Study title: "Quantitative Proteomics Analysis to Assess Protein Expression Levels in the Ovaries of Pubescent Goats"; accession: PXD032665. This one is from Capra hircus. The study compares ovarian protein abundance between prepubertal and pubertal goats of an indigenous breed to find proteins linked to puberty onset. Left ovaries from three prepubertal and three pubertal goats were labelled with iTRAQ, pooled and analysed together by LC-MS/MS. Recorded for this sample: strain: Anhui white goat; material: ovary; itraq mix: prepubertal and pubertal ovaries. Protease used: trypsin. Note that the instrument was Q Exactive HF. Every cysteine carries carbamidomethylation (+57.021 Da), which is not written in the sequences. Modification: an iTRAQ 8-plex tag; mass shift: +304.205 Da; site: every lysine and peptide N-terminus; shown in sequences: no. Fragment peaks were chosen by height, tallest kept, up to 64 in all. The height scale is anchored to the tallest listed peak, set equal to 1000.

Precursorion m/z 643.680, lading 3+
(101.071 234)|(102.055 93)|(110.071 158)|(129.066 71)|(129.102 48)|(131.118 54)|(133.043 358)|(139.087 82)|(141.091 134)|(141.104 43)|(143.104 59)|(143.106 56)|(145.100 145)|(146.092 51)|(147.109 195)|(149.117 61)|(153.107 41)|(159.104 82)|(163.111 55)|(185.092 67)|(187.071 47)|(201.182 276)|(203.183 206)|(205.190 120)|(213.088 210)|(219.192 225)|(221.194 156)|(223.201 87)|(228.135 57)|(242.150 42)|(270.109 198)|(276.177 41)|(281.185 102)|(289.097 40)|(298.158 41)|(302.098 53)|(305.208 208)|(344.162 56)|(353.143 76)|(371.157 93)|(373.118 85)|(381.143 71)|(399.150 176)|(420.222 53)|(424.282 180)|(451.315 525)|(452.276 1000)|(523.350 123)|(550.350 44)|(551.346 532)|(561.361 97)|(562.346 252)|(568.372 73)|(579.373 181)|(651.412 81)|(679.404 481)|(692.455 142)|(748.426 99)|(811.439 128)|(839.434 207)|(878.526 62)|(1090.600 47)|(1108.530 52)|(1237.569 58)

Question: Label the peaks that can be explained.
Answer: 101.071 -> immonium Q | 102.055 -> immonium E | 133.043 -> immonium C(cam) | 185.092 -> int. PD-28 | 187.071 -> int. GE | 213.088 -> int. PD | 228.135 -> int. VQ | 242.150 -> int. LQ | 270.109 -> int. PDG | 302.098 -> int. DGE | 305.208 -> cleaved tag | 373.118 -> int. CPD | 399.150 -> int. PDGE | 424.282 -> a1 | 451.315 -> y1 | 452.276 -> b1 | 523.350 -> a2 | 551.346 -> b2 | 561.361 -> y2-18 | 562.346 -> y2-17 | 579.373 -> y2 | 651.412 -> a3 | 679.404 -> b3 | 692.455 -> y3 | 811.439 -> a4 | 839.434 -> b4 | 878.526 -> y5 | 1090.600 -> y7 | 1108.530 -> b7 | 1237.569 -> b8

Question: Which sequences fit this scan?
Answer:
1. FVQCPDGELQK - 99%

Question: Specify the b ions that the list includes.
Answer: b1, b2, b3, b4, b7 and b8.

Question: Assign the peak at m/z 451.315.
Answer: m/z 451.315 is assigned as y1, that is, the last residue (K), charge 1+.